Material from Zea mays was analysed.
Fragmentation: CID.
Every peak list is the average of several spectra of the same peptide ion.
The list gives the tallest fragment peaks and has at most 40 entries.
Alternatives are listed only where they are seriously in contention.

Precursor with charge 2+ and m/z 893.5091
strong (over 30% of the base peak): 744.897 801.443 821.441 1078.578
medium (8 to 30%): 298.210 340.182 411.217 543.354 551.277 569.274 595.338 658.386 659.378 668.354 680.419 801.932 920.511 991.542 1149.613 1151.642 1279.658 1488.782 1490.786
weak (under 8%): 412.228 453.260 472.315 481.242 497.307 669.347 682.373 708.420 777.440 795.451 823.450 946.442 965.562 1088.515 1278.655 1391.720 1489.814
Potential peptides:
1) AILPLEASAVYDAALLR (high)
Bond coverage: 12 of 16 | Order not fixed by the main ion series: A1-I2, A14-R17
Fragment assignments: y14²⁺ 744.897, y7 821.441, y15²⁺ 801.443, y10 1078.578, y9 991.542, y11 1149.613, y8 920.511, y15²⁺ isotope 801.932, internal PLE 340.182, internal PLEA 411.217, y14 1488.782, y6 658.386, y5 543.354, b3 298.210, a7 680.419, y6 isotope 659.378, b7 708.420, y12 1278.655, internal PLEA isotope 412.228, b10 965.562, internal LPLE 453.260, y13 1391.720, y4 472.315, b8 795.451, b8-H2O 777.440